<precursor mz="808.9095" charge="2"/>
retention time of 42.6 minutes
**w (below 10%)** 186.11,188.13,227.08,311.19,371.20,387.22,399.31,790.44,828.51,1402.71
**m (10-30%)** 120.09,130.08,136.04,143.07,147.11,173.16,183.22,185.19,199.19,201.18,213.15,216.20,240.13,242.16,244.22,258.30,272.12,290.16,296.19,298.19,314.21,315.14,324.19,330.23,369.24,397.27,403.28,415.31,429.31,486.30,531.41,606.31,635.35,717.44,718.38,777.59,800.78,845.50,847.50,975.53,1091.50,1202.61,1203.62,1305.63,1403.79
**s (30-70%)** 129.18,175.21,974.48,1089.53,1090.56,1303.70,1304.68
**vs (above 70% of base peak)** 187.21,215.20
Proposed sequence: TLVTLDEQGEQLDR (almost certain)
Formula: C67H113N19O27; Calculated mass: 1615.8053 Da; Precursor mass error: -0.5 ppm; Intensity explained: 56%; Bonds covered: 11 of 13; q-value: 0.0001; Protein's organism: Exaiptasia diaphana; Neutral mass: 1615.804 Da
Annotation: 187.21 a2, 215.20 b2, 1089.53 y9, 1090.56 y9 isotope, 1303.70 y11, 974.48 y8, 175.21 y1, 1304.68 y11 isotope, 1202.61 y10, 717.44 y6, 1203.62 y10 isotope, 975.53 y8 isotope, 845.50 y7, 314.21 b3, 397.27 b4-H2O, 718.38 y6 isotope, 415.31 b4, 531.41 y4, 296.19 b3-H2O, 403.28 y3, 290.16 y2, 387.22 a4, 1402.71 y12

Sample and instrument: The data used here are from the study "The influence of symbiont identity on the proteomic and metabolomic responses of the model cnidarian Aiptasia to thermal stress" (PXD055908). Sample from Exaiptasia diaphana. The sample: material: host tissue fraction (symbionts removed). The sample was digested using trypsin. The spectra come from Orbitrap Fusion Lumos, and fragmentation was by HCD. Expect fragment mass errors of up to 0.5 m/z.